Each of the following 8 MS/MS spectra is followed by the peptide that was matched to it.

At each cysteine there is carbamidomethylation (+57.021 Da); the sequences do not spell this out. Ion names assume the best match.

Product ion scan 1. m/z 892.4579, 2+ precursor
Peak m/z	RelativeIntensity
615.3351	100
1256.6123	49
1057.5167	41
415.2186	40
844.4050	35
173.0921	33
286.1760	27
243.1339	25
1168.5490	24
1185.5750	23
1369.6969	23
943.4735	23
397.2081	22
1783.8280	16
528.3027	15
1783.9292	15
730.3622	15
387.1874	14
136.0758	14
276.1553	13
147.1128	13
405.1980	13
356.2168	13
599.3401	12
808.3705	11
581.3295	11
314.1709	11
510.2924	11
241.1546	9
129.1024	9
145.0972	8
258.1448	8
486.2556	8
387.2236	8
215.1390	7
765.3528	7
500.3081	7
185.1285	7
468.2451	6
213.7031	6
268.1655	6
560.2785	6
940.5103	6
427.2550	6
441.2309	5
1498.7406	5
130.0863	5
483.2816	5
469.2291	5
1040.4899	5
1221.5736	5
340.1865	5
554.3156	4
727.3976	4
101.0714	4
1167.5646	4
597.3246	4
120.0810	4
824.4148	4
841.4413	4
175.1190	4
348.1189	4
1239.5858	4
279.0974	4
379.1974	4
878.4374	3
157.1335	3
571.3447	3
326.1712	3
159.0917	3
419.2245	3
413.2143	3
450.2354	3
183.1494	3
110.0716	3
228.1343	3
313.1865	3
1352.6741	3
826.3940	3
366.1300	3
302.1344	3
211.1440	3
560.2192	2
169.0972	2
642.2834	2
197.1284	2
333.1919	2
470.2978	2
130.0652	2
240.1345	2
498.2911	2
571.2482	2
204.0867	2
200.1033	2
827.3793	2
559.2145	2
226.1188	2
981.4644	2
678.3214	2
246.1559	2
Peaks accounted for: {"y1": 147.1128, "y2": 276.1553, "y3": 405.1980, "y5": 615.3351, "y6": 730.3622, "y7": 844.4050, "y8": 943.4735, "y9": 1057.5167, "y10": 1185.5750, "y11": 1256.6123, "y12": 1369.6969, "y13": 1498.7406, "b2": 173.0921, "b3": 286.1760, "b4": 415.2186, "b5": 528.3027, "b6": 599.3401, "b7": 727.3976, "b8": 841.4413, "b9": 940.5103, "y1-18": 129.1024, "y1-17": 130.0863, "y2-18": 258.1448, "y3-18": 387.1874, "y5-18": 597.3246, "y7-18": 826.3940, "y7-17": 827.3793, "y9-17": 1040.4899, "y10-18": 1167.5646, "y10-17": 1168.5490, "y11-17": 1239.5858, "y12-17": 1352.6741, "b3-18": 268.1655, "b4-18": 397.2081, "b5-18": 510.2924, "b6-18": 581.3295, "b8-17": 824.4148, "a2": 145.0972, "a4": 387.2236, "a5": 500.3081, "a6": 571.3447, "internal-AL-28": 157.1335, "internal-PI-28": 183.1494, "internal-AL": 185.1285, "internal-AQ": 200.1033, "internal-PI": 211.1440, "internal-LE-28": 215.1390, "internal-LE": 243.1339, "internal-LAQ": 313.1865, "internal-ALE": 314.1709, "internal-DPI": 326.1712, "internal-PIE": 340.1865, "internal-LEL": 356.2168, "internal-AQNV": 413.2143, "internal-ALEL": 427.2550, "internal-PIEE": 469.2291, "Imm-Q": 101.0714}
Peptide: TALELAQNVNDPIEEK
Match probability: 99%
Mass error: +0.7 ppm
Explained intensity: 80%
Residues whose order the peaks leave open: T1-A2, P12-I13

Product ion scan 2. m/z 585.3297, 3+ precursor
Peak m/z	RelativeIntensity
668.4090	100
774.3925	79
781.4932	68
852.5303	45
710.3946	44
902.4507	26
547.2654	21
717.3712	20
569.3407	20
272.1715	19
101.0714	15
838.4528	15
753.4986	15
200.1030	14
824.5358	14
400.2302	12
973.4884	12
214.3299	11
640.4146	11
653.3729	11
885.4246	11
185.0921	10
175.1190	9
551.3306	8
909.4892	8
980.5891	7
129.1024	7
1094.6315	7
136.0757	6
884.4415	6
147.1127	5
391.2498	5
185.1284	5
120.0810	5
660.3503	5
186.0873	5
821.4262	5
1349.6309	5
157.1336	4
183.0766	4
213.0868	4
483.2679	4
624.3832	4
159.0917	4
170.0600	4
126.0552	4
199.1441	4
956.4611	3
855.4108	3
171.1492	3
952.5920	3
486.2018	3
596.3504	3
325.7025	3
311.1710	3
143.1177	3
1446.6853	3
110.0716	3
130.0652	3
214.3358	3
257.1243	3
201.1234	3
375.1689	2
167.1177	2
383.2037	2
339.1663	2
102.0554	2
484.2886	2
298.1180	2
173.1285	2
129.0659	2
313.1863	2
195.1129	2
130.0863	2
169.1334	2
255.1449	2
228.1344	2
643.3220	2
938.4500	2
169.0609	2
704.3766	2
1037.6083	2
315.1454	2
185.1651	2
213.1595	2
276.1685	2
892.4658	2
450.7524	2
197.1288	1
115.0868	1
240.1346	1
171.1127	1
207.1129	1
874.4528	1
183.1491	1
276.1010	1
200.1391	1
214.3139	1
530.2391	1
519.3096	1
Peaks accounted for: {"y1": 175.1190, "y2": 272.1715, "y3": 400.2302, "y4": 547.2654, "y5": 660.3503, "y6": 717.3712, "y7": 774.3925, "y8": 902.4507, "y9": 973.4884, "b5": 569.3407, "b6": 668.4090, "b7": 781.4932, "b7^2+": 391.2498, "b8": 852.5303, "b9": 980.5891, "b10": 1037.6083, "b10^2+": 519.3096, "b11": 1094.6315, "y2-17": 255.1449, "y3-17": 383.2037, "y4-64": 483.2679, "y4-17": 530.2391, "y5-64": 596.3504, "y5-17": 643.3220, "y6-64": 653.3729, "y7-64": 710.3946, "y8-64": 838.4528, "y8-17": 885.4246, "y9-64": 909.4892, "y9-17": 956.4611, "b5-18": 551.3306, "b5-18^2+": 276.1685, "b6-18^2+": 325.7025, "a6": 640.4146, "a7": 753.4986, "a8": 824.5358, "a9": 952.5920, "internal-GL-28": 143.1177, "internal-LA-28": 157.1336, "internal-GL": 171.1127, "internal-TV-28": 173.1285, "internal-LA": 185.1284, "internal-VL-28": 185.1651, "internal-QG": 186.0873, "internal-AQ": 200.1030, "internal-TV": 201.1234, "internal-VL": 213.1595, "internal-GGL": 228.1344, "internal-AQG": 257.1243, "internal-M(+15.99)Q": 276.1010, "internal-LAQ": 313.1863, "internal-GGLM(+15.99)": 375.1689, "Imm-Q": 101.0714}
Peptide: RPITTVLAQGGLM(+15.99)QPR
Match probability: 99%
Mass error: +0.2 ppm
Explained intensity: 82%
Source protein: assimilatory sulfite reductase (ferredoxin) (C0JT31)
Residues whose order the peaks leave open: R1-T5

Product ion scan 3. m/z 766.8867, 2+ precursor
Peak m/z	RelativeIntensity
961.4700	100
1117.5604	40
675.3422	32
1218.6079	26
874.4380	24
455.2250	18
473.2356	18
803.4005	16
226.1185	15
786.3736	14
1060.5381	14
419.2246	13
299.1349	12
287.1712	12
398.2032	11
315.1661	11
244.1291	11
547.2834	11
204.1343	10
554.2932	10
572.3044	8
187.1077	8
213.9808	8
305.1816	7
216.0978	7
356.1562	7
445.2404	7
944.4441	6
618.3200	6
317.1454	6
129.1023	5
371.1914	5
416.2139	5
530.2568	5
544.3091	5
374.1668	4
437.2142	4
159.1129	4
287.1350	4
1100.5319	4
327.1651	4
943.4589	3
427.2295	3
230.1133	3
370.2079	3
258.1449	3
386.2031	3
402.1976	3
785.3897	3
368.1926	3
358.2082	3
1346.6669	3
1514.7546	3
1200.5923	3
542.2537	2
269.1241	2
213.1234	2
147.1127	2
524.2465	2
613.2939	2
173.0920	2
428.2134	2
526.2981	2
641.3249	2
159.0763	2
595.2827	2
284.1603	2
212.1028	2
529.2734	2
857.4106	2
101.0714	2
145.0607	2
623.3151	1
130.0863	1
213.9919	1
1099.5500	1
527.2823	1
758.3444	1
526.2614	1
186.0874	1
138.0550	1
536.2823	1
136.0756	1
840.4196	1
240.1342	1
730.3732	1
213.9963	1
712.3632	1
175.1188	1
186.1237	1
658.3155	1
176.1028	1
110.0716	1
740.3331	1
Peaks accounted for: {"y1": 147.1127, "y2": 204.1343, "y3": 305.1816, "y4": 419.2246, "y5": 547.2834, "y6": 618.3200, "y7": 675.3422, "y8": 803.4005, "y9": 874.4380, "y10": 961.4700, "y11": 1060.5381, "y12": 1117.5604, "y13": 1218.6079, "y15": 1346.6669, "b2": 187.1077, "b3": 244.1291, "b4": 315.1661, "b5": 416.2139, "b6": 473.2356, "b7": 572.3044, "b9": 730.3732, "y1-18": 129.1023, "y1-17": 130.0863, "y2-18": 186.1237, "y3-18": 287.1712, "y5-18": 529.2734, "y5-17": 530.2568, "y7-17": 658.3155, "y8-18": 785.3897, "y8-17": 786.3736, "y9-17": 857.4106, "y10-18": 943.4589, "y10-17": 944.4441, "y12-18": 1099.5500, "y12-17": 1100.5319, "y13-18": 1200.5923, "b3-18": 226.1185, "b5-18": 398.2032, "b6-18": 455.2250, "b7-18": 554.2932, "b8-18": 641.3249, "b9-18": 712.3632, "b10-18": 840.4196, "a2": 159.1129, "a6": 445.2404, "a7": 544.3091, "internal-SG": 145.0607, "internal-TG": 159.0763, "internal-AT": 173.0920, "internal-QG": 186.0874, "internal-GAT-18": 212.1028, "internal-NT": 216.0978, "internal-GAT": 230.1133, "internal-TGV-18": 240.1342, "internal-TGV": 258.1449, "internal-SAQ-18": 269.1241, "internal-SAQ": 287.1350, "internal-SGAT": 317.1454, "internal-VSAQ": 386.2031, "Imm-Q": 101.0714}
Peptide: VSGATGVSAQGAQNTGK
Match probability: 99%
Mass error: -0.1 ppm
Explained intensity: 85%
Residues whose order the peaks leave open: V1-S2

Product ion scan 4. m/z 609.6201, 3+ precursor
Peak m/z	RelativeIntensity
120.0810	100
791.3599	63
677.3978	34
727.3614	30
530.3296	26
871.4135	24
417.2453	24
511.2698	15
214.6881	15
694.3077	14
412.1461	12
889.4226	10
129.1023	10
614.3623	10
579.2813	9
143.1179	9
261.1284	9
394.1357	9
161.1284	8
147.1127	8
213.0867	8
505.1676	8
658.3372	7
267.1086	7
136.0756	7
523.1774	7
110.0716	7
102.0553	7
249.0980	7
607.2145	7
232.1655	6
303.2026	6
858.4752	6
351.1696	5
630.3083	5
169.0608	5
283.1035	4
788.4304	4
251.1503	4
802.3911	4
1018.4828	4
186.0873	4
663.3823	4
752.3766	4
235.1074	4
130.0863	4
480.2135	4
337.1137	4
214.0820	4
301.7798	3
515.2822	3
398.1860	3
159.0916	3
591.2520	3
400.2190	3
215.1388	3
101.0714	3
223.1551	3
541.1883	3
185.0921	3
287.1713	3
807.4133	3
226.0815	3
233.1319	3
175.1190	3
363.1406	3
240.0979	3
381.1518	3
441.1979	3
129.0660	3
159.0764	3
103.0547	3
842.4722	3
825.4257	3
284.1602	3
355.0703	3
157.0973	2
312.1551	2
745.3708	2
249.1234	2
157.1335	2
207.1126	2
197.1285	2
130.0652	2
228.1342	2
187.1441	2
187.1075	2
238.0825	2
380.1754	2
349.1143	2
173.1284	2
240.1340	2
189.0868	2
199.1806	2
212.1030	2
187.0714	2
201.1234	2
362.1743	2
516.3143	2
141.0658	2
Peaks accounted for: {"y1": 147.1127, "y3": 351.1696, "y4": 480.2135, "y5": 579.2813, "y6": 694.3077, "y7": 791.3599, "b2": 251.1503, "b3": 398.1860, "b4": 511.2698, "b5": 658.3372, "b6": 745.3708, "b7": 802.3911, "b8": 889.4226, "y1-18": 129.1023, "y1-17": 130.0863, "y2-17": 187.1075, "y3-64": 287.1713, "y5-64": 515.2822, "y6-64": 630.3083, "b3-18": 380.1754, "b6-18": 727.3614, "b8-64": 825.4257, "b8-18": 871.4135, "b9-18": 1018.4828, "a2": 223.1551, "internal-PD-28": 185.0921, "internal-FS-28": 207.1126, "internal-PD": 213.0867, "internal-IM(+15.99)-28": 233.1319, "internal-FS": 235.1074, "internal-IM(+15.99)": 261.1284, "internal-PDV": 312.1551, "internal-PDVE": 441.1979, "Imm-E": 102.0553, "Imm-H": 110.0716, "Imm-F": 120.0810}
Peptide: HIM(+15.99)IFSGSFPDVEM(+15.99)GK
Match probability: 99%
Mass error: +0.3 ppm
Explained intensity: 54%
Residues whose order the peaks leave open: H1-I2, M14-G15

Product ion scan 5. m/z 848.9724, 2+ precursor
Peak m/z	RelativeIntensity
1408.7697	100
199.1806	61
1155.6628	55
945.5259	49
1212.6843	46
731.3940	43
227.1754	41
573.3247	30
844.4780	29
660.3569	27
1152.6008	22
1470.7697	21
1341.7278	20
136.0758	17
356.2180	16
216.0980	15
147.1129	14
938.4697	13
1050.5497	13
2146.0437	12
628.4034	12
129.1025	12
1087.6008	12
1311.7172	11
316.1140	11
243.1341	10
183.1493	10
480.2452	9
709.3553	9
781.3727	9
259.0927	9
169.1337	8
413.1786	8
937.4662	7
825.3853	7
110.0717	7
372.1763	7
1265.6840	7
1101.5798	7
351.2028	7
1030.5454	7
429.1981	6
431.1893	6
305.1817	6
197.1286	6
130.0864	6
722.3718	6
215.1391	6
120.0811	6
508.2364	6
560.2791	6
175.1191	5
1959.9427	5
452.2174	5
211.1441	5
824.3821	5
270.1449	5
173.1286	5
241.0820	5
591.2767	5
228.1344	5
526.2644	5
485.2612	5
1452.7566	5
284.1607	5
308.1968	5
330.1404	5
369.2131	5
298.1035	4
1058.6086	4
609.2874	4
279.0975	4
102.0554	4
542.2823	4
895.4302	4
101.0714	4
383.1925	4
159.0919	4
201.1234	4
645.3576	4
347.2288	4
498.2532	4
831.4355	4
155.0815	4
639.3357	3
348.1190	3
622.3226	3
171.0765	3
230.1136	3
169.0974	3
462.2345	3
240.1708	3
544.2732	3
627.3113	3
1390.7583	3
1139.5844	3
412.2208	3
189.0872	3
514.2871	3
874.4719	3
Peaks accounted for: {"y1": 147.1129, "y3": 347.2288, "y5": 573.3247, "y6": 660.3569, "y7": 731.3940, "y8": 844.4780, "y9": 945.5259, "y10": 1058.6086, "y11": 1155.6628, "y12": 1212.6843, "y13": 1341.7278, "y14": 1470.7697, "b2": 227.1754, "b3": 356.2180, "b4": 485.2612, "b5": 542.2823, "b6": 639.3357, "y1-18": 129.1025, "y1-17": 130.0864, "y14-18": 1452.7566, "a2": 199.1806, "a5": 514.2871, "internal-GP": 155.0815, "internal-TV-28": 173.1286, "internal-PI-28": 183.1493, "internal-IT-18": 197.1286, "internal-TV": 201.1234, "internal-PI": 211.1441, "internal-IT": 215.1391, "internal-EE-18": 241.0820, "internal-IE": 243.1341, "internal-EE": 259.0927, "internal-EEG-18": 298.1035, "internal-EEG": 316.1140, "internal-GPIT": 369.2131, "internal-IEE": 372.1763, "internal-IEEG": 429.1981, "Imm-E": 102.0554}
Peptide: IIEEGPITIASPETVK
Match probability: 99%
Mass error: +0.5 ppm
Explained intensity: 55%
Residues whose order the peaks leave open: P12-E13, T14-V15

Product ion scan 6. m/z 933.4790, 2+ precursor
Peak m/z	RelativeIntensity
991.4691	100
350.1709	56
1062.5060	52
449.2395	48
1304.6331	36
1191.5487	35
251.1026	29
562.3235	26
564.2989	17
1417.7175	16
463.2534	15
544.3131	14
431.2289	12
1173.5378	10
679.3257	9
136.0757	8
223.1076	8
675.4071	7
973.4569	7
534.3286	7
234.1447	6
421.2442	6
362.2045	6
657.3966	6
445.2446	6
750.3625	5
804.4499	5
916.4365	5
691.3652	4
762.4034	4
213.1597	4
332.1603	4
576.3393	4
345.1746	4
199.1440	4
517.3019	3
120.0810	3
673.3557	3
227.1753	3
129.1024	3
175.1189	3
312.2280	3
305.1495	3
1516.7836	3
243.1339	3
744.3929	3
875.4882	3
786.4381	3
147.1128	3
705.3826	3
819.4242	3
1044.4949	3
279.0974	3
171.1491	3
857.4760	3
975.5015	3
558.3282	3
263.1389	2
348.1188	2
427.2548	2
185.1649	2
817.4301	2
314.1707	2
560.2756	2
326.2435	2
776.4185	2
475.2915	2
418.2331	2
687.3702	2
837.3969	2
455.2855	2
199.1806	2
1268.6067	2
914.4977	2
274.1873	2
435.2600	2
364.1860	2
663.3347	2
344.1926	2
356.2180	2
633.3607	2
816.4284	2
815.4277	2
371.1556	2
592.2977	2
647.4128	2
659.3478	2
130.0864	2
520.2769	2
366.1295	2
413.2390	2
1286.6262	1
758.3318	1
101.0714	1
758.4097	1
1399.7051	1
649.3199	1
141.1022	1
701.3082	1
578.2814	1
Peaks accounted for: {"y1": 147.1128, "y2": 234.1447, "y3": 362.2045, "y4": 463.2534, "y5": 564.2989, "y6": 679.3257, "y7": 750.3625, "y8": 837.3969, "y10": 991.4691, "y11": 1062.5060, "y12": 1191.5487, "y13": 1304.6331, "y14": 1417.7175, "y15": 1516.7836, "b2": 251.1026, "b3": 350.1709, "b4": 449.2395, "b5": 562.3235, "b6": 675.4071, "b7": 804.4499, "b8": 875.4882, "y1-18": 129.1024, "y1-17": 130.0864, "y3-18": 344.1926, "y3-17": 345.1746, "y4-18": 445.2446, "y9-18": 916.4365, "y10-18": 973.4569, "y11-18": 1044.4949, "y12-18": 1173.5378, "y13-18": 1286.6262, "y14-18": 1399.7051, "b3-18": 332.1603, "b4-18": 431.2289, "b5-18": 544.3131, "b6-18": 657.3966, "b7-18": 786.4381, "b8-18": 857.4760, "b9-18": 914.4977, "a2": 223.1076, "a4": 421.2442, "a5": 534.3286, "a6": 647.4128, "internal-VV-28": 171.1491, "internal-VI-28": 185.1649, "internal-VV": 199.1440, "internal-IL-28": 199.1806, "internal-VI": 213.1597, "internal-IL": 227.1753, "internal-LE": 243.1339, "internal-YV": 263.1389, "internal-VVI": 312.2280, "internal-LEA": 314.1707, "internal-VIL": 326.2435, "internal-ILE": 356.2180, "internal-PSAD": 371.1556, "internal-ILEA": 427.2548, "internal-VILE": 455.2855, "internal-YVVI": 475.2915, "Imm-Q": 101.0714, "Imm-Y": 136.0757}
Peptide: SYVVILEAGPSADTTQSK
Match probability: 99%
Mass error: +0.9 ppm
Explained intensity: 88%
Residues whose order the peaks leave open: S1-Y2, G9-P10

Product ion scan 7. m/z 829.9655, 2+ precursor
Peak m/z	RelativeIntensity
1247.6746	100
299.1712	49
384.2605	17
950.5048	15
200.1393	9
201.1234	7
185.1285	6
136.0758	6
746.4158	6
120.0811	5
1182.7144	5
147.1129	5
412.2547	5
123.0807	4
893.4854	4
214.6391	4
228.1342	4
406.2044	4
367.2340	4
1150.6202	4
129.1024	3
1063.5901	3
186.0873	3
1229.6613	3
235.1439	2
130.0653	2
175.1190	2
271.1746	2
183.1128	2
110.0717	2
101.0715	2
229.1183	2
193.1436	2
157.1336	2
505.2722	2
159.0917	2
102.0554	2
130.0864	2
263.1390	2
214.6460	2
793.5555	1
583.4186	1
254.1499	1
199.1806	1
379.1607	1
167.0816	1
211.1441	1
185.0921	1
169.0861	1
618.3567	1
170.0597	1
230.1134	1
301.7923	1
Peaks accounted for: {"y1": 175.1190, "y4": 406.2044, "y5": 505.2722, "y6": 618.3567, "y8": 746.4158, "y9": 893.4854, "y10": 950.5048, "y11": 1063.5901, "y12": 1150.6202, "y13": 1247.6746, "b2": 185.1285, "b3": 299.1712, "b4": 412.2547, "y13-18": 1229.6613, "a2": 157.1336, "a3": 271.1746, "a4": 384.2605, "internal-PS-18": 167.0816, "internal-SL-18": 183.1128, "internal-PS": 185.0921, "internal-AN": 186.0873, "internal-NI-28": 200.1393, "internal-SL": 201.1234, "internal-IP": 211.1441, "internal-NI": 228.1342, "Imm-F": 120.0811}
Peptide: LANIPSLGFGALVSSGR
Match probability: 99%
Mass error: +0.8 ppm
Explained intensity: 80%
Residues whose order the peaks leave open: L1-A2, G10-A11, S14-G16

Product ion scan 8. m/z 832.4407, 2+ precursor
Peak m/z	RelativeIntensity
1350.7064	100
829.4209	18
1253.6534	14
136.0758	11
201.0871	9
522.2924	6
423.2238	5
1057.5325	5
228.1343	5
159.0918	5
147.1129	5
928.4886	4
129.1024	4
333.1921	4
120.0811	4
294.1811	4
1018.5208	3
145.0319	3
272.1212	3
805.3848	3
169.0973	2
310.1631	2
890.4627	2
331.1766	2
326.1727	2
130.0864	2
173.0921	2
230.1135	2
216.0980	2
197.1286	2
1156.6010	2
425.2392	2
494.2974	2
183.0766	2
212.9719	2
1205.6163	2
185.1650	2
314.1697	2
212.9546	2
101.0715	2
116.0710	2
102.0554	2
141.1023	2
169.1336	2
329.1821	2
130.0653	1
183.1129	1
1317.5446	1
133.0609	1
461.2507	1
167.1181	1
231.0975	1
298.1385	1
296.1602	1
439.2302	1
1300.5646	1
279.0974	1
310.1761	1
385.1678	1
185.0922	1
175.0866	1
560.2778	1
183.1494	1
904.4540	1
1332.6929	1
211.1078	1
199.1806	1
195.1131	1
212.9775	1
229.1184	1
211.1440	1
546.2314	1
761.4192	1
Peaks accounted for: {"y1": 147.1129, "y2": 333.1921, "y3": 461.2507, "y7": 829.4209, "y8": 928.4886, "y9": 1057.5325, "y10": 1156.6010, "y11": 1253.6534, "y12": 1350.7064, "b2": 201.0871, "b3": 314.1697, "y1-18": 129.1024, "y1-17": 130.0864, "y12-18": 1332.6929, "b2-18": 183.0766, "b3-18": 296.1602, "a1": 102.0554, "a2": 173.0921, "internal-PA-28": 141.1023, "internal-PP-28": 167.1181, "internal-PA": 169.0973, "internal-PV-28": 169.1336, "internal-LP-28": 183.1494, "internal-PP": 195.1131, "internal-PV": 197.1286, "internal-VE-18": 211.1078, "internal-LP": 211.1440, "internal-VE": 229.1184, "internal-PPV": 294.1811, "internal-PVE": 326.1727, "internal-PPVE": 423.2238, "internal-PVEV": 425.2392, "internal-PPVEV": 522.2924, "Imm-Q": 101.0715, "Imm-W": 159.0918}
Peptide: EALPPVEVPAAEQWK
Match probability: 99%
Mass error: +3.1 ppm
Explained intensity: 74%
Residues whose order the peaks leave open: E1-A2, P9-E12

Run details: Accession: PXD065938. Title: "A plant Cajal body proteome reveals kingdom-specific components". Biological source: Nicotiana benthamiana. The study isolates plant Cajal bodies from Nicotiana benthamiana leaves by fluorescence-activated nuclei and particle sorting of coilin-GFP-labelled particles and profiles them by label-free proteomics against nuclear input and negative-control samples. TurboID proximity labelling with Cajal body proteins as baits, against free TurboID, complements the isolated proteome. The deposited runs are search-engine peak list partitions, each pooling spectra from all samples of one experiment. Digestion protease: trypsin. Charge deconvolution was applied to those fragments whose charge was readable.